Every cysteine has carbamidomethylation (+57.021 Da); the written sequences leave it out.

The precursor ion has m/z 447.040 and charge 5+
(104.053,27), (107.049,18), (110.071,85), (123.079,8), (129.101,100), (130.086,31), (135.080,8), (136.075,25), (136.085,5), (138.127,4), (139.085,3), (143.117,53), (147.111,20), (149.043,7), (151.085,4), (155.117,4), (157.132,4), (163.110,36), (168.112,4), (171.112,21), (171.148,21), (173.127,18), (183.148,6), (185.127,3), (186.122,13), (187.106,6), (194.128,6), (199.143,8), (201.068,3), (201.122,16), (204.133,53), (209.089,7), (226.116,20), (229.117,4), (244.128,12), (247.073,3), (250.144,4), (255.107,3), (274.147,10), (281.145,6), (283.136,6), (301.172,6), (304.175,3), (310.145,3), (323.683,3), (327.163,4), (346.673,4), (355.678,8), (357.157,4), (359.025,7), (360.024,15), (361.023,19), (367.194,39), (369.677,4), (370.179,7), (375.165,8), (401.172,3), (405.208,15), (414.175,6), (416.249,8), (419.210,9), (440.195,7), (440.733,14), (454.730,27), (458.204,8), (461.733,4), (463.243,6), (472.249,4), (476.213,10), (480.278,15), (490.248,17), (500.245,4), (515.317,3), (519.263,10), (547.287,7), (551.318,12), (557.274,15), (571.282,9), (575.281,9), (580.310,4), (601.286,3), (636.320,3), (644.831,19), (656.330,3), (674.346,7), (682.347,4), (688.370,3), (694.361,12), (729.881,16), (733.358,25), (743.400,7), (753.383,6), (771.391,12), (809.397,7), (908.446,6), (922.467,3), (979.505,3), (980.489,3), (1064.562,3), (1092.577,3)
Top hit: MDKTVVVAVEDRVTHALYGK, secure, 99%
Theoretical neutral mass: 2230.1780 Da
Intensity explained: 49%
Bond coverage: 15 of 19
Observed mass: 2230.164 Da
Order not shown by the fragments: M1-D2, D11-T14
Peak labels: {"129.101": "y1-H2O", "110.071": "immonium H", "204.133": "y2", "367.194": "y3", "130.086": "y1-NH3", "104.053": "immonium M", "136.075": "immonium Y", "147.111": "y1", "644.831": "y11^2", "729.881": "y13^2", "405.208": "internal ALYG", "557.274": "b5-H2O", "480.278": "y4", "186.122": "y2-H2O", "551.318": "y5", "694.361": "y12^2", "476.213": "b4", "575.281": "b5", "375.165": "b3", "458.204": "b4-H2O", "547.287": "a5", "674.346": "b6", "187.106": "y2-NH3", "463.243": "y12^3", "472.249": "internal DRVT", "500.245": "internal VEDR", "580.310": "y10^2", "357.157": "b3-H2O", "636.320": "y11-NH3^2", "401.172": "internal EDR", "688.370": "y6", "247.073": "b2"}

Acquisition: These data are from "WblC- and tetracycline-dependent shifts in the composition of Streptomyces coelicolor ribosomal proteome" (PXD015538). The sample derives from Streptomyces coelicolor A3(2). The sample: strain: A3(2); material: 70S ribosome fraction; genotype: wblC deletion mutant; treatment: tetracycline; dose: 0.25 µg/ml; time: 2 h. Digested with trypsin. Fragmentation by HCD; spectra measured on Q Exactive.